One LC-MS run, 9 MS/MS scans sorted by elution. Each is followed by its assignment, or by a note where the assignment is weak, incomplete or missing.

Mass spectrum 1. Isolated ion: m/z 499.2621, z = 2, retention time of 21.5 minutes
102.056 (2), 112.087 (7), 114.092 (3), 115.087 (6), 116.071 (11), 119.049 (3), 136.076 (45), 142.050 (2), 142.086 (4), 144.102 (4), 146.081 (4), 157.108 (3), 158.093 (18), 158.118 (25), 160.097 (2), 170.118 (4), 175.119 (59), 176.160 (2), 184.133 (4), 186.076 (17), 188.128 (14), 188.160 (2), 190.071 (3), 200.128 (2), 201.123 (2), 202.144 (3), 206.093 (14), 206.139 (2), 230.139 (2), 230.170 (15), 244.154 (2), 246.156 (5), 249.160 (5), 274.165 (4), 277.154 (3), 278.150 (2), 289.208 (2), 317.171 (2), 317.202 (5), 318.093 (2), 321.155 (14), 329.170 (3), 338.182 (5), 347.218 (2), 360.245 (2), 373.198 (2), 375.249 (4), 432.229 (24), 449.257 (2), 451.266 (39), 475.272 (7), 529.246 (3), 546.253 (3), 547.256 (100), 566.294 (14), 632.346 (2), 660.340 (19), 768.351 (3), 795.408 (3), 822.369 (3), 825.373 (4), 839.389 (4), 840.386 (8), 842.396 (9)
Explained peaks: none made
Likeliest peptide: no reliable match

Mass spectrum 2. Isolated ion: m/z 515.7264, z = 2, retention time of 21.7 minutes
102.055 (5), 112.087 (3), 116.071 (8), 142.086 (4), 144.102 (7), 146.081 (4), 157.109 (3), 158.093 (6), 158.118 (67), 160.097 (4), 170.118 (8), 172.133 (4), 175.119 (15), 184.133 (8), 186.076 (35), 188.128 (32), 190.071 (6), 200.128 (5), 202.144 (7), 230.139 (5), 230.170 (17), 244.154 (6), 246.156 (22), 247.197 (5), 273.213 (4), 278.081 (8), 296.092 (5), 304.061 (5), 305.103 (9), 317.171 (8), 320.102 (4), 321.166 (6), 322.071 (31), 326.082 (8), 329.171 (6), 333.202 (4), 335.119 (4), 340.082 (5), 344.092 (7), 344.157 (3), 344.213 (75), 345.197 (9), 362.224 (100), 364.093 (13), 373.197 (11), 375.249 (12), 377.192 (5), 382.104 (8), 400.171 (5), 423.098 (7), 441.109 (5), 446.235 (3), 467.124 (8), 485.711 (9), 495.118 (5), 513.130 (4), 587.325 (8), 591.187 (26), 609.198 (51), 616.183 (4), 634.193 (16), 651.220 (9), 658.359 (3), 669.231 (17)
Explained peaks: none made
Likeliest peptide: unidentified

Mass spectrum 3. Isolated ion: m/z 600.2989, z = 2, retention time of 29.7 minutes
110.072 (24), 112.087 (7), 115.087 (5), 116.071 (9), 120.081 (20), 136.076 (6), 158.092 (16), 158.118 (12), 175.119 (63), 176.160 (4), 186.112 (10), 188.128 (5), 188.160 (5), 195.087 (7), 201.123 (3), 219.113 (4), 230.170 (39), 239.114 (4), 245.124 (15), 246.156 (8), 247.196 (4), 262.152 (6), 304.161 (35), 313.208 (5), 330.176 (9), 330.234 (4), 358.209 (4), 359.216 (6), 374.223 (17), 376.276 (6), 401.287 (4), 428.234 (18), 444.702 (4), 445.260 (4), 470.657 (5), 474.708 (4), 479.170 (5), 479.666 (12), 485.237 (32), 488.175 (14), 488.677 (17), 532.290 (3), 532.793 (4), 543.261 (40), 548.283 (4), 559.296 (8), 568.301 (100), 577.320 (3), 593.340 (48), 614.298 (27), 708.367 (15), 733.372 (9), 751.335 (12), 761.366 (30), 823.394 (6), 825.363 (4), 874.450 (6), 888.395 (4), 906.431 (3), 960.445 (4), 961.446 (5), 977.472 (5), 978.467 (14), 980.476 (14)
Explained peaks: 175.119 [y1 +R], 262.152 [y2 +S], 593.340 [y5 +AFI], 708.367 [y6 +D], 823.394 [y7 +D], 825.363 [b5], 158.092 [y1-NH3], 245.124 [y2-NH3], 358.209 [y3-NH3], 428.234 [b2-CH4SO], 543.261 [b3-CH4SO], 614.298 [b4-CH4SO], 761.366 [b5-CH4SO], 874.450 [b6-CH4SO], 568.301 [p-CH4SO++], 112.087 [imm R-NH3], 120.081 [imm F], 230.170 [whole tag]
Likeliest peptide: (tmt)-M(ox)DDAFISR, 0.99
PTMs: a TMT 6/10/11-plex tag on the N-terminus and oxidation on M1
Explained intensity: 55%
Protein's organism: Mus musculus

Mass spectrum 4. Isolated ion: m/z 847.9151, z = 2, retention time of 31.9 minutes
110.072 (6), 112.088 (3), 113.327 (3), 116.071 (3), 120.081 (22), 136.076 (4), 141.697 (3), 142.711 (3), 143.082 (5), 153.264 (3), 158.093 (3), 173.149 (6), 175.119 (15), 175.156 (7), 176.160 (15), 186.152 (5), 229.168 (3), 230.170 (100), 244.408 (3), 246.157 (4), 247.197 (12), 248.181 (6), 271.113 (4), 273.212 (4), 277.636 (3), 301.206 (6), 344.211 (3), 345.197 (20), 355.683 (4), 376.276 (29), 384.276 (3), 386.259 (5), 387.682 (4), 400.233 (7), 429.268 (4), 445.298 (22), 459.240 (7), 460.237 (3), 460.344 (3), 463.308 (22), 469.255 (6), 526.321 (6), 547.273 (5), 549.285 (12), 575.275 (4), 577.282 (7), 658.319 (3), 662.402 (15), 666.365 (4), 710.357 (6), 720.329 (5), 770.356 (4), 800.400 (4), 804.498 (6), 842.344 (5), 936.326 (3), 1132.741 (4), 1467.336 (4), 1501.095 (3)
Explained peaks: none made
Likeliest peptide: none found

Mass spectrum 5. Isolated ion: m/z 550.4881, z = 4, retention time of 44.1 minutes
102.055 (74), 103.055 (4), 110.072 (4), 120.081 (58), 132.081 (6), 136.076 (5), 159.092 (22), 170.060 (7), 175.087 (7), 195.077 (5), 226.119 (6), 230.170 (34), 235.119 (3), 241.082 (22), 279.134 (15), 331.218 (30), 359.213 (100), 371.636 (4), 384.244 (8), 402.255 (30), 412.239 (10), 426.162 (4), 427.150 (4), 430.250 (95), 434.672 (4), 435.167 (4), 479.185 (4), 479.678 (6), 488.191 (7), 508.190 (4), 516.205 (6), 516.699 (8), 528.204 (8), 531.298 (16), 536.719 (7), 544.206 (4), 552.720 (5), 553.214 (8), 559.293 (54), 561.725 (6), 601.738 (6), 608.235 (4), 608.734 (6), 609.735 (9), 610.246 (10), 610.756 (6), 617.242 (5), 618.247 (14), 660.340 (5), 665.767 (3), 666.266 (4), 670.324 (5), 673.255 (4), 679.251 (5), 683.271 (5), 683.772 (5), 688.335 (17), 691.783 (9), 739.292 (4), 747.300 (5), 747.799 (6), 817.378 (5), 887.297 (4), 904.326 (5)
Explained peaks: none made
Likeliest peptide: no reliable match

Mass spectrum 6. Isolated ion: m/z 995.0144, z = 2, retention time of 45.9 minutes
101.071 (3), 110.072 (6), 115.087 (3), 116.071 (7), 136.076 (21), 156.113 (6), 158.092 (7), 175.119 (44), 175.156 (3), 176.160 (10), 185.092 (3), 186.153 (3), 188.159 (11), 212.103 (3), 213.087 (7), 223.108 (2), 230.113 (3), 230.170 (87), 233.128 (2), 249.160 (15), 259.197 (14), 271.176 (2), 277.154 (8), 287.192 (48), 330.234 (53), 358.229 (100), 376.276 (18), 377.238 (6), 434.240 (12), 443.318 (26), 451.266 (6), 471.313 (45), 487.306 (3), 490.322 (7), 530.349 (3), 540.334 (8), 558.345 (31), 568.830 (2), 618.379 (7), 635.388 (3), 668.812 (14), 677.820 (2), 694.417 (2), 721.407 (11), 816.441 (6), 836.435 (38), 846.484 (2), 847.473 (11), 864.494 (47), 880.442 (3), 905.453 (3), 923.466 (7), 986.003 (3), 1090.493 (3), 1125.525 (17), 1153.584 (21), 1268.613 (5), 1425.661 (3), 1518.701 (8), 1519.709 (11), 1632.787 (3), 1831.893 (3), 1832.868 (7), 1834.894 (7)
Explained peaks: 175.119 [y1 +R], 451.266 [y3 +YI], 635.388 [y5 +AL], 864.494 [y7 +QT], 1153.584 [y10 +SSD], 1268.613 [y11 +D], 1518.701 [y13 +SY], 287.192 [b1 +(tmt)-G], 358.229 [b2 +A], 471.313 [b3 +I], 558.345 [b4 +S], 721.407 [b5 +Y], 836.435 [b6 +D], 923.466 [b7 +S], 1125.525 [b9 +SD], 1425.661 [b12 +QTA], 158.092 [y1-NH3], 271.176 [y2-NH3], 434.240 [y3-NH3], 846.484 [y7-H2O], 847.473 [y7-NH3], 540.334 [b4-H2O], 905.453 [b7-H2O], 259.197 [a1], 330.234 [a2], 443.318 [a3], 530.349 [a4], 986.003 [p-H2O++], 212.103 [int QT-H2O], 230.113 [int QT], 249.160 [int LY-CO], 277.154 [int LY], 101.071 [imm Q], 136.076 [imm Y], 230.170 [whole tag], 1519.709 [y13 isotope]
Likeliest peptide: (tmt)-GAISYDSSDQTALYIR, 0.99
PTMs: a TMT 6/10/11-plex tag on the N-terminus
Explained intensity: 82%
Protein's organism: Mus musculus

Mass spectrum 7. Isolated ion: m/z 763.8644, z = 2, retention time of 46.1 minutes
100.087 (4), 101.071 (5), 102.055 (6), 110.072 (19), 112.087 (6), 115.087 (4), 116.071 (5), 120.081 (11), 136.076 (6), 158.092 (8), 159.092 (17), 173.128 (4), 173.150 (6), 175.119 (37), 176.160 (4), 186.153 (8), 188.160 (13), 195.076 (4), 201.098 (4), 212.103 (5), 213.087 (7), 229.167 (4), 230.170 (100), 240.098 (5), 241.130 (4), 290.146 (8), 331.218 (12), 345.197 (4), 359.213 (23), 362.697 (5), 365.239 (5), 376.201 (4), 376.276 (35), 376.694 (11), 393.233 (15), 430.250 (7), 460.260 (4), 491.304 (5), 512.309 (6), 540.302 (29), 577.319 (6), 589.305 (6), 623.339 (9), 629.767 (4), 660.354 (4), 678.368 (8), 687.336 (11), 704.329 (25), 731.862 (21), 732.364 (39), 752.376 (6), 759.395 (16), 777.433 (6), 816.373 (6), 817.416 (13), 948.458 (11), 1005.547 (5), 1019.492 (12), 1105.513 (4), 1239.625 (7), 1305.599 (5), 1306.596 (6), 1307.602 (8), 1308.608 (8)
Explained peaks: 175.119 [y1 +R], 359.213 [b1 +(tmt)-E], 460.260 [b2 +T], 589.305 [b3 +E], 704.329 [b4 +D], 817.416 [b5 +L], 948.458 [b6 +M], 1019.492 [b7 +A], 158.092 [y1-NH3], 759.395 [y6-CH4SO], 331.218 [a1], 731.862 [p-CH4SO++], 102.055 [imm E], 112.087 [imm R-NH3], 159.092 [imm W], 230.170 [whole tag]
Likeliest peptide: (tmt)-ETEDLMAWM(ox)R, 0.98
PTMs: a TMT 6/10/11-plex tag on the N-terminus and oxidation on M9
Explained intensity: 44%
Protein's organism: Mus musculus

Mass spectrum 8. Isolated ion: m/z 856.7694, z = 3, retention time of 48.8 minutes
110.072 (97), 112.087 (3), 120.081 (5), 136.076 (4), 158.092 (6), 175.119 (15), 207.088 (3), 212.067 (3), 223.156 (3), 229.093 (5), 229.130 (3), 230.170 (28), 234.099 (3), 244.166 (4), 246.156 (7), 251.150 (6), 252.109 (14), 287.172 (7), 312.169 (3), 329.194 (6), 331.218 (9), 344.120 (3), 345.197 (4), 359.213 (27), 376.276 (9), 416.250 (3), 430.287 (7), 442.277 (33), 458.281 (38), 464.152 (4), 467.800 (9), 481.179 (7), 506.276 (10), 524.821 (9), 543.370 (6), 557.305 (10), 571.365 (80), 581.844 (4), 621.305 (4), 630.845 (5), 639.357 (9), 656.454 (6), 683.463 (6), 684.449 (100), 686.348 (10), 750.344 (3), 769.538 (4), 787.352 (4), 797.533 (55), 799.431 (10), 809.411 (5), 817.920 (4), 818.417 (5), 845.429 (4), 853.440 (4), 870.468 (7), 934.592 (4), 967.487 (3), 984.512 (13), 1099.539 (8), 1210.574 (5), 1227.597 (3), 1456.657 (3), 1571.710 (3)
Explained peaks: 175.119 [y1 +R], 246.156 [y2 +A], 506.276 [y4 +LM(ox)], 621.305 [y5 +D], 750.344 [y6 +E], 359.213 [b1 +(tmt)-E], 458.281 [b2 +V], 571.365 [b3 +L], 684.449 [b4 +L], 797.533 [b5 +L], 934.592 [b6 +H], 467.800 [b6++], 524.821 [b7++ +N], 581.844 [b8++ +N], 639.357 [b9++ +D], 817.920 [b12++ +QDN], 853.440 [b13++ +A], 158.092 [y1-NH3], 229.130 [y2-NH3], 329.194 [y3-CH4SO], 442.277 [y4-CH4SO], 557.305 [y5-CH4SO], 686.348 [y6-CH4SO], 799.431 [y7-CH4SO], 870.468 [y8-CH4SO], 984.512 [y9-CH4SO], 1099.539 [y10-CH4SO], 1227.597 [y11-CH4SO], 1456.657 [y13-CH4SO], 630.845 [b9-NH3++], 809.411 [b12-NH3++], 331.218 [a1], 430.287 [a2], 543.370 [a3], 656.454 [a4], 769.538 [a5], 223.156 [int LH-CO], 229.093 [int NN], 251.150 [int LH], 252.109 [int HN], 344.120 [int NND], 481.179 [int HNND], 110.072 [imm H], 112.087 [imm R-NH3], 230.170 [whole tag], 818.417 [b12++ isotope]
Likeliest peptide: (tmt)-EVLLLHNNDQDNALEDLM(ox)AR, 0.99
PTMs: a TMT 6/10/11-plex tag on the N-terminus and oxidation on M18
Explained intensity: 90%
Protein's organism: Mus musculus

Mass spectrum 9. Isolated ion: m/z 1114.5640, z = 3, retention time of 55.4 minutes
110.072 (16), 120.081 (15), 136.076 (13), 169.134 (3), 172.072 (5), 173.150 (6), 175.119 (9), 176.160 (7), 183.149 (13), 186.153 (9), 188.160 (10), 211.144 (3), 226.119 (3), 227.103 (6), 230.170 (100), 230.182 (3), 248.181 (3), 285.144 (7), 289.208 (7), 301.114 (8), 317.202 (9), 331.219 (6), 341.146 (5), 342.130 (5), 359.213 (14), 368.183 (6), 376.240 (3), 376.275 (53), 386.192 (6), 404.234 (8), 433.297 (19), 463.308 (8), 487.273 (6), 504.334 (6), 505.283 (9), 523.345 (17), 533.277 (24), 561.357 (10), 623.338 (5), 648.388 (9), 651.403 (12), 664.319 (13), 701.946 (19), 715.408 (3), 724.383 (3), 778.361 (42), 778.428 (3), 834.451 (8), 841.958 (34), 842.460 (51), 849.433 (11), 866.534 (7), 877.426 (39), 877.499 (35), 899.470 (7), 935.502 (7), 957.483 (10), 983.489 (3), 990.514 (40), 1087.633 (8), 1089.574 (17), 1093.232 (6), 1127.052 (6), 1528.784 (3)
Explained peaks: 376.275 [y1 +K(tmt)], 523.345 [y2 +F], 651.403 [y3 +Q], 877.499 [y5 +PE], 1087.633 [y7 +PI], 841.958 [y11++], 899.470 [y12++ +D], 1127.052 [y16++], 317.202 [b1 +(tmt)-S], 404.234 [b2 +S], 533.277 [b3 +E], 664.319 [b4 +M], 778.361 [b5 +N], 877.426 [b6 +V], 990.514 [b7 +L], 1089.574 [b8 +V], 289.208 [a1], 376.240 [a2], 505.283 [a3], 849.433 [a6], 183.149 [int PI-CO], 211.144 [int PI], 226.119 [int PQ], 227.103 [int PE], 341.146 [int PQD], 120.081 [imm F], 136.076 [imm Y], 230.170 [whole tag], 842.460 [y11++ isotope]
Likeliest peptide: (tmt)-SSEMNVLVPQDDDYREFPIPEQFK(tmt), 0.99
PTMs: a TMT 6/10/11-plex tag on the N-terminus and a TMT 6/10/11-plex tag on K24
Explained intensity: 70%
Protein's organism: Mus musculus

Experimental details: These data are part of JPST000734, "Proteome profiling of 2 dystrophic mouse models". Sample species: Mus musculus. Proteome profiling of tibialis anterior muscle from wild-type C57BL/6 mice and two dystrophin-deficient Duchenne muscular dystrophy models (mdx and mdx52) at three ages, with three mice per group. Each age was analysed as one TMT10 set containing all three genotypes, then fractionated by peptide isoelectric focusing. Muscle cryosections lysed in SDS, filter-aided digestion with trypsin, TMT10plex labelling, IPG-IEF pH 3.7-4.9 peptide fractionation; nanoLC C18 with DMSO/formic acid gradient, Q Exactive data-dependent top-5 HCD. Experimental condition: strain: C57BL/6 background; material: tibialis anterior muscle; health: mixed: healthy and Duchenne muscular dystrophy models; time: 80 weeks of age; multiplexed genotypes: wild type, mdx, mdx52 (3 mice each); fraction: IEF fraction 21. Peptides were produced with trypsin as the protease. The fragmentation method was HCD, and the measurements were made on Q Exactive.